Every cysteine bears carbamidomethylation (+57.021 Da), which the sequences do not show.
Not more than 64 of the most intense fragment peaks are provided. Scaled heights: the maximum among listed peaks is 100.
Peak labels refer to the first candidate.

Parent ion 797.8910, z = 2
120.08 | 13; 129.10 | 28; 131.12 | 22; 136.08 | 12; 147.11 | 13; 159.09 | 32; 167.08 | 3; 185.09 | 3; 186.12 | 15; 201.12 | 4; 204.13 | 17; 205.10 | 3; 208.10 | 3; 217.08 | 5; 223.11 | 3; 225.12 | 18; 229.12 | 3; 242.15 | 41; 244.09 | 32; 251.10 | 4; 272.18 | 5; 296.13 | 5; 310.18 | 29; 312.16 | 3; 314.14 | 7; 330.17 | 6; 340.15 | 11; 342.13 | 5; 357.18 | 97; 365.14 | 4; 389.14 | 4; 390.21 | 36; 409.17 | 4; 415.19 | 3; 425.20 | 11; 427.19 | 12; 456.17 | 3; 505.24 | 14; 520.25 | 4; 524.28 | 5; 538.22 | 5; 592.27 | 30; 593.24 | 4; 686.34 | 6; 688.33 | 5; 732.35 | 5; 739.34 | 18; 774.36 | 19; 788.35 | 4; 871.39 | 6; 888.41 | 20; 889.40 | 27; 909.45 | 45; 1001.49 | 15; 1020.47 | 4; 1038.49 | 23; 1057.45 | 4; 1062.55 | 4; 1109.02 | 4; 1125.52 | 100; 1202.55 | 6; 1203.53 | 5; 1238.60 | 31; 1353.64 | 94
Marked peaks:
m/z 147.11: y1
m/z 204.13: y2
m/z 390.21: y3
m/z 505.24: y4
m/z 592.27: y5
m/z 739.34: y6
m/z 909.45: y8
m/z 1038.49: y9
m/z 1125.52: y10
m/z 1238.60: y11
m/z 1353.64: y12
m/z 242.15: b2
m/z 357.18: b3
m/z 686.34: b6
m/z 129.10: y1-H2O
m/z 186.12: y2-H2O
m/z 1020.47: y9-H2O
m/z 732.35: y13-H2O++
m/z 225.12: b2-NH3
m/z 340.15: b3-NH3
m/z 201.12: internal IS
m/z 205.10: internal GF
m/z 217.08: internal SE
m/z 229.12: internal DI
m/z 244.09: internal QD
m/z 312.16: internal ISE-H2O
m/z 330.17: internal ISE
m/z 389.14: internal SDW
m/z 120.08: immonium F
m/z 159.09: immonium W
Interpretation: IQDISEIGFSDWGK - firm
Molecular formula: C72H107N17O24
Error: -0.0 ppm
Share of listed intensity explained: 73%
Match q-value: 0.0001
Observed mass: 1593.767 Da
Residues the ladder does not order: I1-Q2, I7-G8

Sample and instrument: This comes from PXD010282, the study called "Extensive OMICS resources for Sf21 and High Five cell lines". Species listed for the study: Spodoptera frugiperda and Trichoplusia ni. The sample: strain: High Five; material: cells; extract: tryptic peptides, high pH reversed-phase prefractionated; method: MaxQuant Andromeda peak list, HCD FTMS. The proteins underwent trypsin digestion. These are deconvoluted peaks, so an ion of higher charge, the precursor included, can appear at its 1+ m/z.